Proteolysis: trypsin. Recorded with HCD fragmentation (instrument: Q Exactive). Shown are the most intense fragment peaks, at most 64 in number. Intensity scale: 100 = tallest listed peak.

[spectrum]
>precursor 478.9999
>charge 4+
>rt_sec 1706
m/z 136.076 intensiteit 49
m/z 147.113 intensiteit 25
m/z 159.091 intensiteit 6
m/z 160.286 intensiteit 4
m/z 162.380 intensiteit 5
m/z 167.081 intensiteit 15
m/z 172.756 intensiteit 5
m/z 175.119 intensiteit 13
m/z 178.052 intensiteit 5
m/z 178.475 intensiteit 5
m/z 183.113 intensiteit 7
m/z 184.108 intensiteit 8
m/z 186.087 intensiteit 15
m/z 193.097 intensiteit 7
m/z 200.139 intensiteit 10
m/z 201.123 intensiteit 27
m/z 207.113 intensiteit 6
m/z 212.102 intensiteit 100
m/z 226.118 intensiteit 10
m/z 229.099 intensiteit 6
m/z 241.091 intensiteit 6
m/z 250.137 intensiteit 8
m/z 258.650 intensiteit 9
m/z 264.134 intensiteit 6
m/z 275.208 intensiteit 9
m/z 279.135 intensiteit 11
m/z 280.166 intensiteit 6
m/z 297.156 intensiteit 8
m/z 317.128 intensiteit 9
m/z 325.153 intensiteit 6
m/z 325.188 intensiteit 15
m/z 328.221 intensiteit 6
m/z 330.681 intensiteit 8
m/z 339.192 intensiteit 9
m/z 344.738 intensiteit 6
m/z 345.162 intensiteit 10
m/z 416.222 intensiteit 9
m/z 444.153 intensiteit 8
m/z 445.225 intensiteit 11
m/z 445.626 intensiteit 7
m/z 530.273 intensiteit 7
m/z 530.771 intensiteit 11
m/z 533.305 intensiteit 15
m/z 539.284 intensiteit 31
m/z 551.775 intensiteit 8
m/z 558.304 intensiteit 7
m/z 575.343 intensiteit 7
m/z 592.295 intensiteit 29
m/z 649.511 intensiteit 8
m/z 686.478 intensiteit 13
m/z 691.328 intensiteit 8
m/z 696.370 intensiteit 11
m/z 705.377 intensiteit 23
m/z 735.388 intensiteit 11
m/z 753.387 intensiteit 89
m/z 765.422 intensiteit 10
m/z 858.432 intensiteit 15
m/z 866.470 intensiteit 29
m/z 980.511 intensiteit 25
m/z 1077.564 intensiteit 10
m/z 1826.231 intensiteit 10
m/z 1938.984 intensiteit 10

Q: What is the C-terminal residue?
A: K (lysine).

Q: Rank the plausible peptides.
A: FKGQMLMPNIGYGSNKK, 0.99

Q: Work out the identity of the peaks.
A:
147.11  y1
275.21  y2
533.31  y5
696.37  y6
753.39  y7
866.47  y8
980.51  y9
1077.56  y10
539.28  y10 2+
592.30  b5
705.38  b6
735.39  y7-H2O
530.27  y10-H2O 2+
530.77  y10-NH3 2+
184.11  int PN-CO
186.09  int GQ
212.10  int PN
229.10  int MP
317.13  int GQM
325.19  int PNI
445.23  int KGQM
136.08  imm(Y)

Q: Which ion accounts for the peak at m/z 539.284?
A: m/z: 539.284 | Ion: y10 2+ | Description: the last 10 residues (PNIGYGSNKK), charge 2+

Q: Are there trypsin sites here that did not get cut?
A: The chain stayed uncut after K2 and K16, which makes 2.

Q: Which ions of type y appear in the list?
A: y1, y2, y5, y6, y7, y8, y9 and y10.

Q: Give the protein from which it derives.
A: 60S ribosomal protein L32 (LOC106566201, A0A1S3LF38), residues 49 to 65; the same sequence is also encoded elsewhere (other genes: 3).